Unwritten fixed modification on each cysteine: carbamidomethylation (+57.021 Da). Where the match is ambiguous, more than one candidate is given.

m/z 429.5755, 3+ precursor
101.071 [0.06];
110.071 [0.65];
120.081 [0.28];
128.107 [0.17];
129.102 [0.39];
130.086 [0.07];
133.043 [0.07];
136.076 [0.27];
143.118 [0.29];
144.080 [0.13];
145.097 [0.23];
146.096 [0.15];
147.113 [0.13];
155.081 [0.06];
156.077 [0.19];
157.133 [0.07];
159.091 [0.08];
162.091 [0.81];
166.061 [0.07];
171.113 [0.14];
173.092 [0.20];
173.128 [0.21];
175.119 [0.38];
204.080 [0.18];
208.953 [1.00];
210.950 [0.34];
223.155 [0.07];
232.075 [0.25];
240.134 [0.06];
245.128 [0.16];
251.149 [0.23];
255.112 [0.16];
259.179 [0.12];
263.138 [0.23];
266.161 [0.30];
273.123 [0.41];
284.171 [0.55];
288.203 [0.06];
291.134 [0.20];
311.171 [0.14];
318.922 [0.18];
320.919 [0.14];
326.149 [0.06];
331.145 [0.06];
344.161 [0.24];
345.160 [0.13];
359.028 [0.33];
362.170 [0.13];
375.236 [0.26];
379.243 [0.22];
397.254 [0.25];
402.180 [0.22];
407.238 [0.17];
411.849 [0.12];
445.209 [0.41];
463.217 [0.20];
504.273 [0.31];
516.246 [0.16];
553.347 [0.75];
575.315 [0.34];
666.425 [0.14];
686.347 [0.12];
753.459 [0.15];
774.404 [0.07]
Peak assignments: [(147.113, "y1"), (284.171, "y2"), (397.254, "y3"), (553.347, "y5"), (666.425, "y6"), (753.459, "y7"), (291.134, "b2"), (362.170, "b3"), (463.217, "b4"), (129.102, "y1-18"), (130.086, "y1-17"), (266.161, "y2-18"), (379.243, "y3-18"), (273.123, "b2-18"), (344.161, "b3-18"), (445.209, "b4-18"), (516.246, "b5-18"), (162.091, "a1"), (263.138, "a2"), (407.238, "int GVIH"), (110.071, "immonium H"), (120.081, "immonium F")]
Leading candidate: (+42.01)-FTATASLGVIHK (90%)
Molecular formula: C59H95N15O17
Precursor mass error: +1.3 ppm
Intensity explained: 46%
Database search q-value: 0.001
Protein match: 26S proteasome non-ATPase regulatory subunit 1 (PSMD1, Q99460)
Organism: Homo sapiens
Observed mass: 1285.705 Da
Residues whose order the peaks leave open: F1-T2, G8-V9

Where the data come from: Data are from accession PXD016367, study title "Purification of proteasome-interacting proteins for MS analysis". The origin of the sample is Homo sapiens. Proteins were subjected to digestion with trypsin. MS/MS on Q Exactive, fragmentation by HCD.